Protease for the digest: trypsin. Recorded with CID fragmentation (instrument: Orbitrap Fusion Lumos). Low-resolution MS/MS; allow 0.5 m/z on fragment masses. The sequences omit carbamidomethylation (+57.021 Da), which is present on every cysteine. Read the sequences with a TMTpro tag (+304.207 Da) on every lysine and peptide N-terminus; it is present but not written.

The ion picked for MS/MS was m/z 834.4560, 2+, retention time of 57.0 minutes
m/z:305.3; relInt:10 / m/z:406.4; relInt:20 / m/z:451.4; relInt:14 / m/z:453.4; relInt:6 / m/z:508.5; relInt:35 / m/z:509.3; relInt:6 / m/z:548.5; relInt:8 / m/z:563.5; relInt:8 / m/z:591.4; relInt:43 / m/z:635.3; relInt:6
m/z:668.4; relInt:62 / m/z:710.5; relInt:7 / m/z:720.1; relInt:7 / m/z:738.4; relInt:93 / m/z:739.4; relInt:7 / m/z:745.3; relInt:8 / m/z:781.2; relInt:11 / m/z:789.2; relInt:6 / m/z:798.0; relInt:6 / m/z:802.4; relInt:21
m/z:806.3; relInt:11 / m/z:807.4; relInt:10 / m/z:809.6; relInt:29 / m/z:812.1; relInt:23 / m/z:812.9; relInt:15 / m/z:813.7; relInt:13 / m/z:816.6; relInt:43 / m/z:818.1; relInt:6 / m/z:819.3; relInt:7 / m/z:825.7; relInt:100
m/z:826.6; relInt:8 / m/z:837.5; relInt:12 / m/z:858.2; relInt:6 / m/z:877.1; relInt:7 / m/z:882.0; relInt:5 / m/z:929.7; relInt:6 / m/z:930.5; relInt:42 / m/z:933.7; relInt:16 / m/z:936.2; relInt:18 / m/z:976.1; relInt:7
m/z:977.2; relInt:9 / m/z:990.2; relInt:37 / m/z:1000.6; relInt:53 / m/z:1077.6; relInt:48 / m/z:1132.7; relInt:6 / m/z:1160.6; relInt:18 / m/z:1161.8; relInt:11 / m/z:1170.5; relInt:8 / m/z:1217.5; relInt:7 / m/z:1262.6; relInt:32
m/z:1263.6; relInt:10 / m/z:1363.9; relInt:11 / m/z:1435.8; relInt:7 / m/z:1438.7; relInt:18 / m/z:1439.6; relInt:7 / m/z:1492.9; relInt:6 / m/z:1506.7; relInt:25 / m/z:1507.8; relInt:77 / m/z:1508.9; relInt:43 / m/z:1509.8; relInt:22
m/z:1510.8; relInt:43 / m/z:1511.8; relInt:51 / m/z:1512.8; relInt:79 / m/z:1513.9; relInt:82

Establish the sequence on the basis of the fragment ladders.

The precursor appears at m/z 834.4560 with charge 2+; its neutral mass is 1666.897 Da.

y-ion ladder, read starting at the C-terminus, from H2O plus a proton (19.018):
y1 451.4: +432.4 = K(+304.21)
y2 508.5: +57.1 = G
y3 668.4: +159.9 = C(+57.02)
y5 930.5: +262.1 = a gap consistent with D + F, or D + M(+15.99), or M + M, or V + Y
y6 1077.6: +147.1 = F
y8 1262.6: +185.0 = a gap consistent with A + N, or G + Q
Between the last y ion and the whole peptide (MH+): 405.3 = T with the terminal +304.21

We read the b series from the N-terminus, starting from a proton (1.007):
b1 406.4: +405.4 = T with the terminal +304.21
b3 591.4: +185.0 = a gap consistent with A + N, or G + Q
b4 738.4: +147.0 = F
b5 837.5: +99.1 = V
b6 1000.6: +163.1 = Y
b7 1160.6: +160.0 = C(+57.02)
b8 1217.5: +56.9 = G
From the last b ion to the whole peptide (MH+ - H2O): 432.4 = K(+304.21)

That gives T(185.0 Da)FVYCGK; these steps do not settle the rest.

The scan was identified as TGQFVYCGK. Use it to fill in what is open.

Gap 185.0 -> GQ (185.080)
Peptide mass: 1666.900 Da (calculated).

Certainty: 0.99
Marked peaks:
451.4: y1
508.5: y2
668.4: y3
930.5: y5
1077.6: y6
1262.6: y8
406.4: b1
591.4: b3
738.4: b4
837.5: b5
1000.6: b6
1160.6: b7
1217.5: b8
563.5: a3
710.5: a4
809.6: a5
1132.7: a7
825.7: parent-H2O^2
509.3: y2 13C
739.4: b4 13C
1161.8: b7 13C
1263.6: y8 13C